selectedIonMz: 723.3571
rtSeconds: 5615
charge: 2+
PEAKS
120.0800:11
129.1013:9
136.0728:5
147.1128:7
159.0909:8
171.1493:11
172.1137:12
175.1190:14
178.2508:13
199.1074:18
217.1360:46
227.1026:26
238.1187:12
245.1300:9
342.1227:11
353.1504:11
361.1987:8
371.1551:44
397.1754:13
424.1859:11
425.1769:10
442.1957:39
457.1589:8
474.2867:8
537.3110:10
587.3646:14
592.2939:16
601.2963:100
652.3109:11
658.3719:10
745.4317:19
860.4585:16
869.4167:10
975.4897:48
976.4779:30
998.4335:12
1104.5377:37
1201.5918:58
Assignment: MLPEDDSAIIWR
Chance of being right: 0.99
Mods: none
Theoretical neutral mass: 1444.7021 Da
Bond coverage: 9 of 11
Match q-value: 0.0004
Precursor neutral mass: 1444.700 Da
Peptide ends: one end was not made by the enzyme
Residues whose order the peaks leave open: M1-L2, S7-A8
Ions assigned:
601.2963	y10^2
1201.5918	y10
975.4897	y8
217.1360	a2
1104.5377	y9
227.1026	internal PE
745.4317	y6
199.1074	internal PE-CO
592.2939	y10-H2O^2
860.4585	y7
175.1190	y1
587.3646	y4
245.1300	b2
474.2867	y3
159.0909	imm(W)
457.1589	internal PEDD
361.1987	y2

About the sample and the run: The sample: organism: Saccharomyces cerevisiae. enzyme=trypsin. Fragmentation was carried out by HCD.